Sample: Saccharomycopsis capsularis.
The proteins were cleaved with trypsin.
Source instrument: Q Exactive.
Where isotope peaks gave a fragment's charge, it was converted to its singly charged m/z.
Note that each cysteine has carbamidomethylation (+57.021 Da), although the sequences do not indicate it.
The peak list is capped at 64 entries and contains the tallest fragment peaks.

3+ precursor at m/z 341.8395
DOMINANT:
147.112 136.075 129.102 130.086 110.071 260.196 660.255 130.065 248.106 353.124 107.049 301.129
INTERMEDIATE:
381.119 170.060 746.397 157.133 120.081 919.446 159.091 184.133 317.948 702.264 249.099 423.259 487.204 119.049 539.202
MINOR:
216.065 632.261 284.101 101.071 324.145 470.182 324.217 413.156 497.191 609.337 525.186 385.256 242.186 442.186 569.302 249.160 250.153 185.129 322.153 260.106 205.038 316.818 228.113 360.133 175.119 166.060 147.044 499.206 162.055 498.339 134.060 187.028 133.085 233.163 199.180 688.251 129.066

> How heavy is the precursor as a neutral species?
(m/z − 1.00728) × 3 = 1022.497 Da.

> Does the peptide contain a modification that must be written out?
No.

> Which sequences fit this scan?
NYHWYLK (confidence 99%)

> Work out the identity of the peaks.
| m/z | ion |
|---|---|
| 147.112 | y1 |
| 260.196 | y2 |
| 423.259 | y3 |
| 609.337 | y4 |
| 746.397 | y5 |
| 301.129 | b4^2 |
| 129.102 | y1-18 |
| 130.086 | y1-17 |
| 242.186 | y2-18 |
| 260.106 | b2-18 |
| 324.145 | int(HW) |
| 487.204 | int(YHW) |
| 110.071 | imm H |
| 136.075 | imm Y |
| 159.091 | imm W |

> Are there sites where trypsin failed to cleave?
It has none.

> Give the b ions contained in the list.
b4.